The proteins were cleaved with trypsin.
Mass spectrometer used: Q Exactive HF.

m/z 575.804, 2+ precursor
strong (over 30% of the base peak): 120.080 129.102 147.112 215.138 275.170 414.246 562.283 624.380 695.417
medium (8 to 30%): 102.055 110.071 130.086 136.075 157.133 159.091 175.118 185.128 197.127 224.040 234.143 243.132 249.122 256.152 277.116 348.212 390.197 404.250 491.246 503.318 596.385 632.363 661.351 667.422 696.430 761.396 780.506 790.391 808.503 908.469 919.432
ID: ELFEEVGLSK [near certain, 99%]
Modifications: none
Formula: C52H83N11O18
Monoisotopic mass: 1149.5918 Da
Intensity explained: 40%
Backbone bonds with an ion: 7 of 9
Precursor neutral mass: 1149.593 Da
Fragment matches:
| m/z | ion |
|---|---|
| 147.112 | y1 |
| 234.143 | y2 |
| 404.250 | y4 |
| 503.318 | y5 |
| 632.363 | y6 |
| 761.396 | y7 |
| 908.469 | y8 |
| 243.132 | b2 |
| 390.197 | b3 |
| 129.102 | y1-H2O |
| 130.086 | y1-NH3 |
| 102.055 | a1 |
| 215.138 | a2 |
| 120.080 | imm F |
Apparently also in the isolation window: RGSLPIALEEVATDGAK, 3+, precursor 576.32. Ions: y3 275.170, b4 414.246, y5 491.246, y6 562.283, b6 624.380, y7 661.351, b7 695.417, y8 790.391, b8 808.503, y9 919.432